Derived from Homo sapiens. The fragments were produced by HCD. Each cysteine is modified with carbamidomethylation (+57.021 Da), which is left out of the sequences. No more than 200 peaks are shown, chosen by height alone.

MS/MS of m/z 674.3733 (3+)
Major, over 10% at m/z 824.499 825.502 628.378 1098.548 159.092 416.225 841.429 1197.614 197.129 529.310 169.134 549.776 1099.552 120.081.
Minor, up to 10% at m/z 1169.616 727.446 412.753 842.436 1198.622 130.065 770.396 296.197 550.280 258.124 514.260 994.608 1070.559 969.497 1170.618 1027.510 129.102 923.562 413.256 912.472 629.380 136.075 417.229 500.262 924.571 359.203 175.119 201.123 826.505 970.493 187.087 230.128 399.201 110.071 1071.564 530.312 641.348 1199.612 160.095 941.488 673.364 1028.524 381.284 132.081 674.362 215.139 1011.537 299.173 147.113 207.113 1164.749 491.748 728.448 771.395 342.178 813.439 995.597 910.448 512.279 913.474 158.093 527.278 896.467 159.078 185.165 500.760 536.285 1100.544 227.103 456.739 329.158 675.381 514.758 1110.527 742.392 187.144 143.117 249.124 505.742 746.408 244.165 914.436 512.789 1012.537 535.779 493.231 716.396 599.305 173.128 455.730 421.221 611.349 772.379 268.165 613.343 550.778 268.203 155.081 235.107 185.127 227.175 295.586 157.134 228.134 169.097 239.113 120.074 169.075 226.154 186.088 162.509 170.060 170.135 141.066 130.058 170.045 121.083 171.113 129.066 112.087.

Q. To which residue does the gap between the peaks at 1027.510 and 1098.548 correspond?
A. Peak-to-peak difference 71.038; matches alanine (A), residue mass 71.037.

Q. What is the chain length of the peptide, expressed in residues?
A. Number of residues: 18.

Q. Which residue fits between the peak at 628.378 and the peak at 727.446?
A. Here the gap is 99.068, a match for valine (V) with its residue mass of 99.068.

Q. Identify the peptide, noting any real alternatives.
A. WRNALEAWAVPVVLGPSR - 99%

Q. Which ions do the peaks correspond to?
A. 175.119 y1, 359.203 y3, 416.225 y4, 529.310 y5, 628.378 y6, 727.446 y7, 824.499 y8, 412.753 y8++, 923.562 y9, 994.608 y10, 641.348 b5, 770.396 b6, 841.429 b7, 421.221 b7++, 1027.510 b8, 514.260 b8++, 1098.548 b9, 549.776 b9++, 1197.614 b10, 599.305 b10++, 158.093 y1-NH3, 342.178 y3-NH3, 399.201 y4-NH3, 512.279 y5-NH3, 611.349 y6-NH3, 505.742 b8-NH3++, 813.439 a7, 1070.559 a9, 1169.616 a10, 143.117 int(AV-CO), 155.081 int(GP), 157.134 int(AL-CO), 169.134 int(VP-CO), 171.113 int(AV), 185.127 int(AL), 186.088 int(NA), 197.129 int(VP), 230.128 int(AW-CO), 258.124 int(AW), 268.165 int(AVP), 296.197 int(VPV), 299.173 int(NAL), 329.158 int(AWA), 112.087 imm. R-NH3, 159.092 imm. W, 160.095 imm. W isotope, 170.135 int(VP-CO) isotope, 413.256 y8++ isotope, 417.229 y4 isotope, 514.758 b8++ isotope, 530.312 y5 isotope, 550.280 b9++ isotope, 550.778 b9++ 2nd isotope, 629.380 y6 isotope, 728.448 y7 isotope, 771.395 b6 isotope, 825.502 y8 isotope, 826.505 y8 2nd isotope, 842.436 b7 isotope, 924.571 y9 isotope, 1071.564 a9 isotope, 1099.552 b9 isotope, 1170.618 a10 isotope, 1198.622 b10 isotope

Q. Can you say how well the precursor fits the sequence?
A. Since the calculated m/z is 674.3742, the error works out to -1.3 ppm.

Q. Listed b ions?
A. b5, b6, b7, b8, b9 and b10.

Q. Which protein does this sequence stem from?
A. 3-galactosyl-N-acetylglucosaminide 4-alpha-L-fucosyltransferase FUT3 (FUT3, P21217), residues 261 to 278; the same sequence is also encoded elsewhere (other genes: 2).

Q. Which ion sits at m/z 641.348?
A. The signal at m/z 641.348 corresponds to b5, namely the first 5 residues (WRNAL), charge 1+.